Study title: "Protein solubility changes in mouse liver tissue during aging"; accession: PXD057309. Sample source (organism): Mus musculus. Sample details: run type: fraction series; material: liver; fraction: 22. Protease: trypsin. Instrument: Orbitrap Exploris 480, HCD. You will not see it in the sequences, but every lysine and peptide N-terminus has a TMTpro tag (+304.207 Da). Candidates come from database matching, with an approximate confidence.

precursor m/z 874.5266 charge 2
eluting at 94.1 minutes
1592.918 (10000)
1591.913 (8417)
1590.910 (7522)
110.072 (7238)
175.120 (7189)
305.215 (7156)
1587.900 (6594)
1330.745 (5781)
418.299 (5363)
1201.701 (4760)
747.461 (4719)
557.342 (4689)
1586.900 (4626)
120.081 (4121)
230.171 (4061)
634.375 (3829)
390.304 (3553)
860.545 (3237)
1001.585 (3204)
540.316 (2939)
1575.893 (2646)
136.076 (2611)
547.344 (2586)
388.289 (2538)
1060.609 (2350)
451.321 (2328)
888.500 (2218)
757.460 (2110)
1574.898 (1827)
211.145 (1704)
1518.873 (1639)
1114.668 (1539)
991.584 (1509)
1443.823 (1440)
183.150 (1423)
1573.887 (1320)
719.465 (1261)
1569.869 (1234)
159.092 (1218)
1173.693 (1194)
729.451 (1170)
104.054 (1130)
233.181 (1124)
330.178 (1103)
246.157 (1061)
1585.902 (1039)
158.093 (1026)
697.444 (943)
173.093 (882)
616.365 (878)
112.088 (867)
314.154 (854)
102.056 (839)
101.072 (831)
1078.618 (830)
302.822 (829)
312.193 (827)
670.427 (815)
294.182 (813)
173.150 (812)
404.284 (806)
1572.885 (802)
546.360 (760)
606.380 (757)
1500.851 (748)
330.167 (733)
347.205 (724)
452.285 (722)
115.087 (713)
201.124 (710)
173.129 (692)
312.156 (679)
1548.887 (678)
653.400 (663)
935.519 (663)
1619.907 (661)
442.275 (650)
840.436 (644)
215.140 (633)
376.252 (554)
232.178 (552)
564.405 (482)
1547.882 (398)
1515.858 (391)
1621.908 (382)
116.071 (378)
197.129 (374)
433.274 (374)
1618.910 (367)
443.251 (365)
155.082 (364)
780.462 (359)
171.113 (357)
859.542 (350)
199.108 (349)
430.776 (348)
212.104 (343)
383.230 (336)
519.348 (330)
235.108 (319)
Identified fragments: 175.120: y1 +R, 246.157: y2 +A, 347.205: y3 +T, 557.342: y5 +PL, 670.427: y6 +L, 757.460: y7 +S, 888.500: y8 +M, 1001.585: y9 +L, 1114.668: y10 +I, 1201.701: y11 +S, 1330.745: y12 +E, 418.299: b1 +I, 547.344: b2 +E, 634.375: b3 +S, 747.461: b4 +I, 860.545: b5 +L, 991.584: b6 +M, 1078.618: b7 +S, 158.093: y1-NH3, 330.178: y3-NH3, 442.275: y4-H2O, 540.316: y5-NH3, 653.400: y6-NH3, 616.365: b3-H2O, 729.451: b4-H2O, 1060.609: b7-H2O, 1173.693: b8-H2O, 390.304: a1, 519.348: a2, 606.380: a3, 719.465: a4, 294.182: int. PLT-H2O, 312.156: int. ESI-H2O, 312.193: int. PLT, 330.167: int. ESI, 383.230: int. PLTA, 443.251: int. ESIL, 102.056: imm E, 104.054: imm M, 112.088: imm R-NH3, 305.215: intact tag
Peptide: IESILMSLPLTAR (99%)
Modifications: only the fixed ones | Formula: C72[13C]7H139N17[15N]2O22S | Precursor mass error: +8.5 ppm | Explained intensity: 47% | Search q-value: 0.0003 | From protein: Oxygen-dependent coproporphyrinogen-III oxidase, mitochondrial (Cpox, P36552) | Precursor neutral mass: 1747.039 Da | Residues whose order the peaks leave open: P9-L10